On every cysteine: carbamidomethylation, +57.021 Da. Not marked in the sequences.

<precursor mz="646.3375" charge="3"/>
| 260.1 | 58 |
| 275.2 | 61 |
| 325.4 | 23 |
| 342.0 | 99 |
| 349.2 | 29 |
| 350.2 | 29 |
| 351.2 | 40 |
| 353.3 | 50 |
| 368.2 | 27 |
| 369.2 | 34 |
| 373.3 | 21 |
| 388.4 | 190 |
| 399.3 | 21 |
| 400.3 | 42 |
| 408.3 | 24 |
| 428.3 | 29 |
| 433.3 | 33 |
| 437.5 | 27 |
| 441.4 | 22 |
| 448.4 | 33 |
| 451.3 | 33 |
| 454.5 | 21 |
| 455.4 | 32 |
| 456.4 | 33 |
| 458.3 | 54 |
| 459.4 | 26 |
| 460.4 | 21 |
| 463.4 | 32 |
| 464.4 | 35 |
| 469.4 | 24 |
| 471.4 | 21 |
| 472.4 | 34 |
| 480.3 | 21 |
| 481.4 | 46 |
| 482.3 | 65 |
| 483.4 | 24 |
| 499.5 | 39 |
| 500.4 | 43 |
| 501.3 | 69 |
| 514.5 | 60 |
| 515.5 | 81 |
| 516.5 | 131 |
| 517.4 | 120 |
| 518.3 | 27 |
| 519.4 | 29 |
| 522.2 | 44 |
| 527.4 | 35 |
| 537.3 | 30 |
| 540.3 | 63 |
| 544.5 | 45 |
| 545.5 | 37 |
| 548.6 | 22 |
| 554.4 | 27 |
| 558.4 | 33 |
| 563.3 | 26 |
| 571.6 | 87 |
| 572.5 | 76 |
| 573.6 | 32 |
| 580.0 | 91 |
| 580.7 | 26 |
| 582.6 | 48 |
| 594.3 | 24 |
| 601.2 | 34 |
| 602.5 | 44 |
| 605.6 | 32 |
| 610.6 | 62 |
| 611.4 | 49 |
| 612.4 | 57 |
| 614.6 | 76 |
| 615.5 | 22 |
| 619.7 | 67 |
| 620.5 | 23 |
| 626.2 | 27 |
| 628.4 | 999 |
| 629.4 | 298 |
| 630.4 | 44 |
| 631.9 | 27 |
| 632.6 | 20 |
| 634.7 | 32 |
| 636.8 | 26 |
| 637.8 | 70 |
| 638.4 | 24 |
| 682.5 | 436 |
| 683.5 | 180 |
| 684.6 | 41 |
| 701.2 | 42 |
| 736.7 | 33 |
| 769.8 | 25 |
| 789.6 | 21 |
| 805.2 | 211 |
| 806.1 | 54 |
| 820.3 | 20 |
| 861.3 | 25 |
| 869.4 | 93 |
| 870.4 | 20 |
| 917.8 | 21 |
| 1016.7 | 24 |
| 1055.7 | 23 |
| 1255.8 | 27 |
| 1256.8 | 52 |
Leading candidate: TVKHAMGTSDNIPANPKR (prob. 99%)
PTMs: none
Elemental formula: C81H137N27O26S
Cleavages seen: 6 of 17
Taxon: Bacillus subtilis
Observed mass: 1935.991 Da
Order not fixed by the main ion series: T1-V2, H4-A5, M6-N11, P13-N15, P16-R18
Peak assignments: 342.0 is y6++ | 400.3 is y3+ | 537.3 is b5+ | 571.6 is b11++ | 580.0 is y16+++ | 628.4 is b12++ | 682.5 is y6+ | 683.5 is y6+ M+1 | 805.2 is y15++ | 869.4 is y16++

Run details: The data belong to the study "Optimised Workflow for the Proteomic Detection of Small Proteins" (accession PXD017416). Organism of origin: Bacillus subtilis subsp. subtilis str. 168. enzyme=trypsin. How were the ions fragmented? By CID. Fragments were measured at unit resolution, so match them within 0.5 m/z.